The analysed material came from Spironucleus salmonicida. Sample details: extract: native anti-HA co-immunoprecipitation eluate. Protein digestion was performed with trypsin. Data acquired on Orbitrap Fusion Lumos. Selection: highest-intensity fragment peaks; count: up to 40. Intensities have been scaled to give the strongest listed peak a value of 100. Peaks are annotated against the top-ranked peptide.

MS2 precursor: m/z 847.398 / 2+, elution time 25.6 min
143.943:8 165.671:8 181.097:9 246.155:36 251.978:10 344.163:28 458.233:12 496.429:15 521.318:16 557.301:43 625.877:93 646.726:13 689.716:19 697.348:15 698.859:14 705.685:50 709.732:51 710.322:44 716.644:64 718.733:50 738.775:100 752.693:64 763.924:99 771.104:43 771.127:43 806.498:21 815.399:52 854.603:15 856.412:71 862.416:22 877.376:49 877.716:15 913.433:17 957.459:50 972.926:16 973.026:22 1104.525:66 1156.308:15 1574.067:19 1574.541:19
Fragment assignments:
856.412  y8
1104.525  y10
815.399  precursor-CH4SO²⁺
957.459  y9
557.301  y5
246.155  y2
344.163  b3
458.233  y4
181.097  b2-CH4SO
Suggested sequence: M(+15.99)PVM(+15.99)VFTPSDVPDAR [99%]
Modifications: oxidation on M1 and oxidation on M4
Theoretical neutral mass: 1692.7851 Da
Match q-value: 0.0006
Protein match: Dynein heavy chain (SS50377_17131, V6LF91)
Location: 4643-4657
Organism: Spironucleus salmonicida
Order not shown by the fragments: M1-V3, M4-V5, P8-D10, P12-D13, A14-R15